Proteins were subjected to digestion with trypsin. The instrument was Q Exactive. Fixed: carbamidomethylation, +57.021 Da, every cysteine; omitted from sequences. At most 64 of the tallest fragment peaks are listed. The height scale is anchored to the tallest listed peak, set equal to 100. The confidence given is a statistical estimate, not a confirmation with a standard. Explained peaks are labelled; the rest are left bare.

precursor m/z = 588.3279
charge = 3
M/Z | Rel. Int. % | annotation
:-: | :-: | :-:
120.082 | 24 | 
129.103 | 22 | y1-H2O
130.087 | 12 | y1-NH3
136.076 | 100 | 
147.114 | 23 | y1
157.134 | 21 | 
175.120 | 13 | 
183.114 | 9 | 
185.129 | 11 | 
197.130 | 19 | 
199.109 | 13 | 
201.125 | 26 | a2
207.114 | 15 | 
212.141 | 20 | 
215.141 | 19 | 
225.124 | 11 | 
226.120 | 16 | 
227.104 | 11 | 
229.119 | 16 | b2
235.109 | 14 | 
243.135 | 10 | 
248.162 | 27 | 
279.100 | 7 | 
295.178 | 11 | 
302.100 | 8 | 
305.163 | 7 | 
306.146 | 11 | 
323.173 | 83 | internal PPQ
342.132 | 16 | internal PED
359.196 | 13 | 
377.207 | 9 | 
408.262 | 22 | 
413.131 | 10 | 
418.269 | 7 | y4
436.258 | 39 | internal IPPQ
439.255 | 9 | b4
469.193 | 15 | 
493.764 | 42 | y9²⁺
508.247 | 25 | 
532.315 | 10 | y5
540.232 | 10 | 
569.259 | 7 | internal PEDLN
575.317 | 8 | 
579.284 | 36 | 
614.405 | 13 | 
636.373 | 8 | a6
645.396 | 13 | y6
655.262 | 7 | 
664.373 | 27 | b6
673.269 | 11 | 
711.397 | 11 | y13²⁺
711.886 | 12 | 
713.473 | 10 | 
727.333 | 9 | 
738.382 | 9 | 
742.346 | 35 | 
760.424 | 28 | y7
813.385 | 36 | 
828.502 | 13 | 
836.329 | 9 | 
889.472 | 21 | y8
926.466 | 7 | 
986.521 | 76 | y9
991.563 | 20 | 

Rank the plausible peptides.
EVIPPQIPEDLNSAIK, 0.99

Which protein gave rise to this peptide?
ATP-citrate synthase beta chain protein 2 (ACLB-2, Q9FGX1), residues 328 to 343; it is shared, with other genes numbering 1.

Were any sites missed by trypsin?
Count: 0.

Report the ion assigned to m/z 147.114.
Identity of m/z 147.114: y1 - the last residue (K), charge 1+.